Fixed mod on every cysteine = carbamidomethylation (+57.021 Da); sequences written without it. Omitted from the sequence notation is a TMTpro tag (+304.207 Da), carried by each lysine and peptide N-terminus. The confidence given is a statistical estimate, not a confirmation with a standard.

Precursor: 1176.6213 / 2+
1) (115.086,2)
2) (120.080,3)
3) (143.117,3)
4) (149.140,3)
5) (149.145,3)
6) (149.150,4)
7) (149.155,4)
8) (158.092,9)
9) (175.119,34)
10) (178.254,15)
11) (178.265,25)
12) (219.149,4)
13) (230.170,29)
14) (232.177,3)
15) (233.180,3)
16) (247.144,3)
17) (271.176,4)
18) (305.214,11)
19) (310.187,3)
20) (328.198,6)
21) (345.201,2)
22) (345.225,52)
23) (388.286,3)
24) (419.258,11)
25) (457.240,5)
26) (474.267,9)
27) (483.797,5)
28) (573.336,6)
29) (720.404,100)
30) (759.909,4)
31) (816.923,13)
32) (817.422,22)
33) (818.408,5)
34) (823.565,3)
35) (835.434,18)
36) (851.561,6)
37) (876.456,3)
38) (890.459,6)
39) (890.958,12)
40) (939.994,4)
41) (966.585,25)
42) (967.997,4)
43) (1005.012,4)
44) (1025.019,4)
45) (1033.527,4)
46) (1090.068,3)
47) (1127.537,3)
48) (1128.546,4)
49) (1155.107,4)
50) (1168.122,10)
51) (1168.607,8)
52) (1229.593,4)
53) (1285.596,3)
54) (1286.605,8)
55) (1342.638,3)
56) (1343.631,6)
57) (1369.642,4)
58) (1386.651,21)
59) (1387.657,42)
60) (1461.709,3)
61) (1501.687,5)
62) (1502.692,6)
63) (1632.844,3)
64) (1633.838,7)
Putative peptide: NKDTGTYEDFVEGLR - 0.99
PTMs: only the fixed ones; Monoisotopic mass: 2351.2254 Da; Error: +1.1 ppm; Bond coverage: 11 of 14; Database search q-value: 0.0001; Protein: Myosin light chain 3 (Myl3, P09542); Residues: 133-147; Species: Mus musculus; Precursor neutral mass: 2351.228 Da; Stretches of unproven order: G5-T6, Y7-E8, G13-L14
Fragment matches:
y1	175.12
y3	345.23
y4	474.27
y5	573.34
y6	720.40
y7	835.43
y9	1127.54
y11	1285.60
y12	1386.65
y13	1501.69
b1	419.26
b2	851.56
b3	966.59
b9	1632.84
b9²⁺	816.92
b10²⁺	890.46
b11²⁺	939.99
y1-NH3	158.09
y2-NH3	271.18
y3-NH3	328.20
y4-NH3	457.24
y7-H2O	817.42
y7-NH3	818.41
y12-NH3	1369.64
a2	823.57
internal FV-CO	219.15
internal FV	247.14
imm(F)	120.08
tag ion	305.21
y9 M+1	1128.55
y13 M+1	1502.69

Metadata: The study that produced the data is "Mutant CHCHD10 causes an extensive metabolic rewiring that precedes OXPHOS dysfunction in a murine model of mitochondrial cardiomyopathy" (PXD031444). Source species: Mus musculus. The sample: material: heart. For digestion, trypsin was used. The mass spectrometer used was Orbitrap Fusion Lumos, with HCD as the fragmentation method.